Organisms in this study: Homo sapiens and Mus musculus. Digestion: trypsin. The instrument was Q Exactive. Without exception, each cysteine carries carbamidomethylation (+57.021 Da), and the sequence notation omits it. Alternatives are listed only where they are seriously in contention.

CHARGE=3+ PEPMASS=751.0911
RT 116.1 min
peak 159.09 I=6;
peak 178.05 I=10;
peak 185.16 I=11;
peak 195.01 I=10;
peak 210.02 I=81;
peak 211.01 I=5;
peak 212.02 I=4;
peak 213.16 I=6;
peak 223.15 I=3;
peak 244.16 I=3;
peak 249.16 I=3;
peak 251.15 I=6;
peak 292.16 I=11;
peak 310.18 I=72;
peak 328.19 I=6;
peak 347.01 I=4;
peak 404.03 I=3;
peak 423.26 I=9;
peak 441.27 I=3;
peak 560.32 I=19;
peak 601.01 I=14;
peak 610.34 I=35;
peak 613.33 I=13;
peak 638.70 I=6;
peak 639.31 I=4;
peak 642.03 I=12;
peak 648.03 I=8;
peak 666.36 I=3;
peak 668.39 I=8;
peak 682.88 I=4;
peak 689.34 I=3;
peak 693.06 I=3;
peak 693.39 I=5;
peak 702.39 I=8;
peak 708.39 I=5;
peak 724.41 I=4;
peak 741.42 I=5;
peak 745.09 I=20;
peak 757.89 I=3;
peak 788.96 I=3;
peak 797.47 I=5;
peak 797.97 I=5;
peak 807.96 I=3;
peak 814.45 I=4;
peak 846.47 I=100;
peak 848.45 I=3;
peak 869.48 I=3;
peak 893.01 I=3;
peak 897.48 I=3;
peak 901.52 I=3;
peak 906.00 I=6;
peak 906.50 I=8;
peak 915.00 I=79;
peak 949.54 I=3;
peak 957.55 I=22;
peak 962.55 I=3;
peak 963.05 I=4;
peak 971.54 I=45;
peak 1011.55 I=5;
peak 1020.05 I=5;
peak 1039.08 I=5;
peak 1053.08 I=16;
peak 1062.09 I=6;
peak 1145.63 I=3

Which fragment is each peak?
  310.18 y2 +YK
  423.26 y3 +I
  560.32 y4 +H
  906.00 y15++
  642.03 y16+++ +L
  1020.05 y17++ +D
  213.16 b2 +VL
  328.19 b3 +D
  441.27 b4 +L
  668.39 b12++
  788.96 b14++ +QL
  846.47 b15++ +D
  915.00 b16++ +H
  971.54 b17++ +I
  1053.08 b18++ +Y
  292.16 y2-H2O
  897.48 y15-NH3++
  1011.55 y17-NH3++
  185.16 a2
  745.09 parent-H2O+++
  223.15 int. HI-CO
  251.15 int. HI
  906.50 y15++ iso1

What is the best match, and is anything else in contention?
VLDLVLRSPARDQLDHIYK
Estimated probability: 0.99